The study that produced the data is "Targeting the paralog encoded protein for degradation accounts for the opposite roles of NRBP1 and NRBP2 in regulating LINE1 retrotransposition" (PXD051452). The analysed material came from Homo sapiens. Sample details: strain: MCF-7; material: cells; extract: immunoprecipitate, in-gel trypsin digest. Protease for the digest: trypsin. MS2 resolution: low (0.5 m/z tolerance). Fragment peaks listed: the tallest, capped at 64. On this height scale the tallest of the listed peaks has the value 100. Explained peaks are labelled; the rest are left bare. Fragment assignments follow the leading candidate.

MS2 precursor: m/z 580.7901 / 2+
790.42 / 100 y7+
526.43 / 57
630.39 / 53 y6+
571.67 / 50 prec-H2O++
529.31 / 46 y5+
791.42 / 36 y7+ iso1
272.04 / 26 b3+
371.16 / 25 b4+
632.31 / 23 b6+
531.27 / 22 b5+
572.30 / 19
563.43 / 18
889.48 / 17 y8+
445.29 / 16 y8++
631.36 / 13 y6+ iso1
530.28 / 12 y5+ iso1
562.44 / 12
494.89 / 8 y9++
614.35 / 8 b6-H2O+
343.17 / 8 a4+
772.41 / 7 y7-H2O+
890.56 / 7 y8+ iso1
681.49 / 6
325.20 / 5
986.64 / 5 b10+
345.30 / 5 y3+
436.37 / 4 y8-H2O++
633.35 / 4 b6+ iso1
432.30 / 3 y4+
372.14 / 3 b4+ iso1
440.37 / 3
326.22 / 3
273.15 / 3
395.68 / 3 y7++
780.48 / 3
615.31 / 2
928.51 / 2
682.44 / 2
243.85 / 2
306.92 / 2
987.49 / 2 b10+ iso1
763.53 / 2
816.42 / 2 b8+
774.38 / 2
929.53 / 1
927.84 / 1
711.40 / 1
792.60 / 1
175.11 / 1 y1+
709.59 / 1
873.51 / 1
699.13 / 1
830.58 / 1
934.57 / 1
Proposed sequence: GDVVC(+57.02)TPSGIR
Confidence in the match: 99%
Lower-ranked matches: none
Calculated monoisotopic mass: 1159.5656 Da | Error: +0.1 ppm | Cleavages seen: 8 of 10 | From protein: Protein capicua homolog (CIC, Q96RK0) | Residues: 484-494 | Order not shown by the fragments: G1-D2, G9-I10